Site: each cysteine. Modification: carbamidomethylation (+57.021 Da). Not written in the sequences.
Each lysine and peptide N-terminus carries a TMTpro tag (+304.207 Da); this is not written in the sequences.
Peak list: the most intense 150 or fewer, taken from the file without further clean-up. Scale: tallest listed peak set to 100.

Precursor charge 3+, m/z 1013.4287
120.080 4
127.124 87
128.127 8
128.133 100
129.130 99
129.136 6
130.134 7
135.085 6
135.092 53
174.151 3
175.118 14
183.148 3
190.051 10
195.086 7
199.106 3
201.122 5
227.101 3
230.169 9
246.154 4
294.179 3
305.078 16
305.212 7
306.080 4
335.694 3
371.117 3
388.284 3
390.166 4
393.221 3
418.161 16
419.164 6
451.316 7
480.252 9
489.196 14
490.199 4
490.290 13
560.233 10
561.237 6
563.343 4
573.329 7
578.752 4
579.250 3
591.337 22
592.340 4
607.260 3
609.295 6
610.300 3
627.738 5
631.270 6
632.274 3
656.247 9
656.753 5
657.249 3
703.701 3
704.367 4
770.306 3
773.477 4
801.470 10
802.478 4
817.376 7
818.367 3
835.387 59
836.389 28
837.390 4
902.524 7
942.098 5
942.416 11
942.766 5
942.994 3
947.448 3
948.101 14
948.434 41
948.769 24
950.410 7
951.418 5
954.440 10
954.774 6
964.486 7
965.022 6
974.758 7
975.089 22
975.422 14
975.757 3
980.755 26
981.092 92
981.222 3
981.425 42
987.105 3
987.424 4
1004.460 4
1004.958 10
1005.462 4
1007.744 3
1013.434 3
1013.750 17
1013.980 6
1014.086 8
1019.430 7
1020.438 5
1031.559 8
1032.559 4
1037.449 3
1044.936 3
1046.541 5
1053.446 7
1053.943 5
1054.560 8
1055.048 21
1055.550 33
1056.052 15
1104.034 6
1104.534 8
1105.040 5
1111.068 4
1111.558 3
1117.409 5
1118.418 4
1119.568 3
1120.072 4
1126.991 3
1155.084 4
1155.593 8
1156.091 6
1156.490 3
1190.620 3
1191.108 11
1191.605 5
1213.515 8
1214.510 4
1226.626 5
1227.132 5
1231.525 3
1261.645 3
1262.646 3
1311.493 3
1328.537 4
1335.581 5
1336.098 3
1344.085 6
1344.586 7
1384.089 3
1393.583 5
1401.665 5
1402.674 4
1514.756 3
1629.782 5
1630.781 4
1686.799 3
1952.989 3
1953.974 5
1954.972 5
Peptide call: GQTPLTEGS[Phospho]EDLDGHS[Phospho]DPEESFAR
Confidence: very likely, 90%
Molecular formula: C114[13C]7H187N31[15N]2O54P2
Error: +3.0 ppm
Explained intensity: 46%
Bond coverage: 16 of 23
Residues whose order the peaks leave open: G1-Q2, P4-L5, G8-D11, L12-D13, P18-E19
Explained peaks: 128.13 reporter; 129.13 reporter; 127.12 reporter; 835.39 y7; 836.39 y7 isotope; 980.76 prec-H3PO4^3; 591.34 b3; 175.12 y1; 490.29 b2; 801.47 b5; 656.25 y11^2; 480.25 y4; 1031.56 b7; 128.13 reporter; 1213.52 y11-H3PO4; 950.41 y8; 573.33 b3-H2O; 130.13 reporter; 1053.45 b17-H3PO4^2; 817.38 y7-H2O; 902.52 b6; 1019.43 y9-H3PO4; 305.21 whole tag; 129.14 reporter; 609.30 y5; 1401.67 b11-H3PO4; 627.74 y10^2; 1020.44 y9-H3PO4 isotope; 1117.41 y9; 656.75 y11^2 isotope; 1053.94 b17-H3PO4^2 isotope; 1629.78 b13-H3PO4; 951.42 y8 isotope; 1032.56 b7 isotope; 246.15 y2; 592.34 b3 isotope; 1328.54 y12-H3PO4; 120.08 imm(F); 578.75 y10-H3PO4^2; 1630.78 b13-H3PO4 isotope; 802.48 b5 isotope; 563.34 a3; 837.39 y7 2nd isotope; 1214.51 y11-H3PO4 isotope; 1118.42 y9 isotope; 773.48 a5; 1402.67 b11-H3PO4 isotope; 1007.74 prec-NH3^3; 607.26 y11-H3PO4^2; 1686.80 b14-H3PO4; 1311.49 y11; 770.31 y13^2; 818.37 y7-NH3; 1156.49 y10-H3PO4; 579.25 y10-H3PO4^2 isotope; 1514.76 b12-H3PO4; 657.25 y11^2 2nd isotope; 393.22 y3; 610.30 y5 isotope

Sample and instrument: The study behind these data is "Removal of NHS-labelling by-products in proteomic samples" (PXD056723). Species in the dataset: Homo sapiens and Bos taurus. Experimental condition: strain: Expi293; material: cell line tryptic peptides; treatment: pooled quench conditions; extract: phosphopeptide enriched (Zr IMAC); pooled channels: Tris, hydroxylamine, methylamine quench. Peptides were generated by digestion with trypsin. Fragmentation: HCD; instrument: Orbitrap Ascend.